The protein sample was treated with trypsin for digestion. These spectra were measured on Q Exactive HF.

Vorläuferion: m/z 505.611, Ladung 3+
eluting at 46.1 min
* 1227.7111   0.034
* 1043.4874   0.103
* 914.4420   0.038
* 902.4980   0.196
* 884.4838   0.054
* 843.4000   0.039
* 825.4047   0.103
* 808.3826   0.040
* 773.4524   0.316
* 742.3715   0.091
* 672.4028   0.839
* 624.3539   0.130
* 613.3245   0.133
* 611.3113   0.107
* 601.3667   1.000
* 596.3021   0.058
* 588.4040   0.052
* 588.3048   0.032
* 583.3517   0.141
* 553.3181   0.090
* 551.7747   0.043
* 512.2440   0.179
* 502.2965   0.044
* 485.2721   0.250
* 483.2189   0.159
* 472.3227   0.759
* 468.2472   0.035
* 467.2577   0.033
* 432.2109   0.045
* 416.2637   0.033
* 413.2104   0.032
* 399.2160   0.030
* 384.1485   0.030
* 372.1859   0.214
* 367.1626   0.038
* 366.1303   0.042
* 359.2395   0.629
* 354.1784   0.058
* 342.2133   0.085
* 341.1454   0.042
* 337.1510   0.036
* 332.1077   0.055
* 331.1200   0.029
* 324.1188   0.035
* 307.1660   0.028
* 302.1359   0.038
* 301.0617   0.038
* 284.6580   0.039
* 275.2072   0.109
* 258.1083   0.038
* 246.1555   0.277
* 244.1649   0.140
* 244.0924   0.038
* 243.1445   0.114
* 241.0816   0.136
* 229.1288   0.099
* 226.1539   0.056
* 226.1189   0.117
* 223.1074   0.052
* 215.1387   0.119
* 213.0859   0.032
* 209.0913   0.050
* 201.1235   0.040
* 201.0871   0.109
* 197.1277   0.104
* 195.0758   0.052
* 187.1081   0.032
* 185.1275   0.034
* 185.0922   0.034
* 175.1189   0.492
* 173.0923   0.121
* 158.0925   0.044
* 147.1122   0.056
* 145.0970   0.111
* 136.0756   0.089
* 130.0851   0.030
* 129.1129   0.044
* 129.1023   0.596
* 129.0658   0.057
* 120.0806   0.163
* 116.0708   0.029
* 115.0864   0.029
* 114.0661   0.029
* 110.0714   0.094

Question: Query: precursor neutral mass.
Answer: 1513.811 Da. Working: subtract the proton mass 1.00728 from the m/z, then multiply by 3.

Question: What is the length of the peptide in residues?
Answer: Residues: 13.

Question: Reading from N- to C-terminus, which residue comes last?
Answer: Arginine, i.e. R.

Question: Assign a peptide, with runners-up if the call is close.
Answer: NKEIQETAEILAR, high, 99%

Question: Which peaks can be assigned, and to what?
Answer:
129.1129 → R immonium
145.0970 → int. TA-CO
158.0925 → y1-NH3
173.0923 → int. TA
175.1189 → y1
185.1275 → int. LA
201.0871 → int. AE
226.1189 → b2-NH3
229.1288 → y2-NH3
243.1445 → b2
246.1555 → y2
258.1083 → int. QE
302.1359 → int. ETA
307.1660 → b5^2
342.2133 → y3-NH3
354.1784 → b3-H2O
359.2395 → y3
372.1859 → b3
413.2104 → b7-H2O^2
467.2577 → b4-H2O
468.2472 → b4-NH3
472.3227 → y4
485.2721 → b4
583.3517 → y5-H2O
596.3021 → b5-NH3
601.3667 → y5
613.3245 → b5
672.4028 → y6
742.3715 → b6
773.4524 → y7
825.4047 → b7-H2O
884.4838 → y8-H2O
902.4980 → y8
1043.4874 → b9